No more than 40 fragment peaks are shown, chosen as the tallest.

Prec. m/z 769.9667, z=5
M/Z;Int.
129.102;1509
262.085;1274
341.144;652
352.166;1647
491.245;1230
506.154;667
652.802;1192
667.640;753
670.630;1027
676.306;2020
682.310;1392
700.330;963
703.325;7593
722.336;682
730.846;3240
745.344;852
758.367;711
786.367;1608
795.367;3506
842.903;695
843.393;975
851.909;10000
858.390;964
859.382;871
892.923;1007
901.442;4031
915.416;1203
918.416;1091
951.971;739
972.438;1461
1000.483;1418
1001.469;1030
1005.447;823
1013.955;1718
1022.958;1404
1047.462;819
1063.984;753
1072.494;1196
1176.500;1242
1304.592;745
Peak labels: 491.245 y4, 703.325 y6, 352.166 y6(2+), 918.416 y8, 1047.462 y9, 1176.500 y10, 1304.592 y11, 652.802 y11(2+), 730.846 y13(2+), 795.367 y14(2+), 851.909 y15(2+), 901.442 y16(2+), 951.971 y17(2+), 786.367 y21(3+), 262.085 b2, 506.154 b4, 745.344 b12(2+), 858.390 b14(2+), 915.416 b15(2+), 972.438 b16(2+), 1022.958 b17(2+), 682.310 b17(3+), 1072.494 b18(2+), 129.102 y1-H2O, 722.336 y13-NH3(2+), 842.903 y15-H2O(2+), 843.393 y15-NH3(2+), 892.923 y16-NH3(2+), 1000.483 y18-NH3(2+), 1013.955 b17-H2O(2+), 1063.984 b18-NH3(2+), 341.144 internal PEN
Peptide call: NM[+15.9949]EDVKIQKEEEPENNTVIEGVKEESQPDENTK [99%]
PTMs: oxidation on M2 | Formula: C158H257N43O66S | Calculated monoisotopic mass: 3844.7797 Da | Cleavages seen: 16 of 32 | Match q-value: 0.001 | Protein match: SWI/SNF complex subunit SWI3 (SWI3, P32591) | Location: 160-192 | Protein's organism: Saccharomyces cerevisiae

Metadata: Material from Saccharomyces cerevisiae was analysed. The sample: material: purified SWI/SNF complex bound to nucleosomes; treatment: BS3 crosslinking; dose: 115 uM BS3; time: 2 h crosslinking. Proteolysis was carried out with trypsin. Instrument: LTQ Orbitrap Elite (fragmentation by HCD).